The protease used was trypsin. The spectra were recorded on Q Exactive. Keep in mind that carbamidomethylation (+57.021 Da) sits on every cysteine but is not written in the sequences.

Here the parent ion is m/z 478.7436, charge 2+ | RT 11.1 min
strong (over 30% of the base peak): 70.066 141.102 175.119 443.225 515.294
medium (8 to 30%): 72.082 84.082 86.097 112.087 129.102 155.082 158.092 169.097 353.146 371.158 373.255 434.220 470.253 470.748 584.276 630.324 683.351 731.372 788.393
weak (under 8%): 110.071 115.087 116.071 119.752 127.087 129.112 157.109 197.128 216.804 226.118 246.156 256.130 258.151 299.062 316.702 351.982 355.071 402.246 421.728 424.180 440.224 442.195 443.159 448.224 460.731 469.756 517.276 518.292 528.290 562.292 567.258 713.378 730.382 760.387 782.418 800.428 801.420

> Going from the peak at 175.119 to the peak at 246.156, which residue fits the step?
The residue mass of alanine (A) is 71.037, which matches the gap of 71.037.

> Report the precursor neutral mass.
The calculation (m/z − 1.00728) × 2 returns 955.473 Da.

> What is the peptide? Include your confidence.
APGTDPATAR
Probability correct: 0.99

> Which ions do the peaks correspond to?
  70.066 imm(P)
  112.087 imm(R-NH3)
  127.087 internal PG-CO
  129.112 imm(R)
  141.102 a2
  155.082 internal PG
  157.109 y1-H2O
  158.092 y1-NH3
  169.097 b2
  175.119 y1
  226.118 b3
  246.156 y2
  256.130 internal PGT
  258.151 y5²⁺
  371.158 internal PGTD
  424.180 b5-H2O
  434.220 y9-H2O²⁺
  442.195 b5
  443.225 y9²⁺
  515.294 y5
  630.324 y6
  731.372 y7
  788.393 y8

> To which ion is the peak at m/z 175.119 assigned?
m/z 175.119 = y1; the last residue (R), charge 1+.

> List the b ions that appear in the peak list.
b2, b3 and b5.